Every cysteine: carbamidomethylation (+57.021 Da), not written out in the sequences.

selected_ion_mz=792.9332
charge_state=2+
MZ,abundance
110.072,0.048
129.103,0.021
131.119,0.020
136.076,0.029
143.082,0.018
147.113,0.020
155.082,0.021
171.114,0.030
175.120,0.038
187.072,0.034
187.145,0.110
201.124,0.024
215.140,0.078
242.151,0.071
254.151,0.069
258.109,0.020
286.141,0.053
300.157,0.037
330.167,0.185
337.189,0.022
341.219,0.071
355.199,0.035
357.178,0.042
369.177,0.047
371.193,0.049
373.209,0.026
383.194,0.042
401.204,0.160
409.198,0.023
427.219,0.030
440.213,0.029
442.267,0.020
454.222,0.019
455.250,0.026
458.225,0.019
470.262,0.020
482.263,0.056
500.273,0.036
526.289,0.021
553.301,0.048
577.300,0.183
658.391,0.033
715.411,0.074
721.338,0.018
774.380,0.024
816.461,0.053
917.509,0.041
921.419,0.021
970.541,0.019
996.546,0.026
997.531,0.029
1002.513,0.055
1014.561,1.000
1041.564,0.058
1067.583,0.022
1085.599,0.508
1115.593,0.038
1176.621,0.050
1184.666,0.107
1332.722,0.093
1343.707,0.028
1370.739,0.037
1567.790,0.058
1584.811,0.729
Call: TLDAVAPTTGPTATIR
P(correct): 0.99
PTMs: none; Formula: C68H117N19O24; Error: -0.0 ppm; Share of listed intensity explained: 60%; Neutral mass: 1583.852 Da
Interpreted peaks: 155.082 [int(GP)]; 171.114 [int(AV)]; 175.120 [y1]; 187.072 [int(DA)]; 187.145 [a2]; 215.140 [b2]; 242.151 [int(AVA)]; 286.141 [int(DAV)]; 300.157 [int(LDA)]; 330.167 [b3]; 357.178 [int(DAVA)]; 371.193 [int(APTT)]; 373.209 [a4]; 383.194 [b4-H2O]; 401.204 [b4]; 482.263 [b5-H2O]; 500.273 [b5]; 553.301 [b6-H2O]; 658.391 [y6]; 715.411 [y7]; 816.461 [y8]; 917.509 [y9]; 996.546 [y10-H2O]; 997.531 [y10-NH3]; 1014.561 [y10]; 1067.583 [y11-H2O]; 1085.599 [y11]; 1184.666 [y12]; 1370.739 [y14]

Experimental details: The sample is from Streptomyces rimosus subsp. rimosus. Sample conditions: material: cells. Digestion: trypsin. Data acquired on Q Exactive HF. Fragment m/z values are singly charged equivalents where a charge could be assigned, and as recorded otherwise.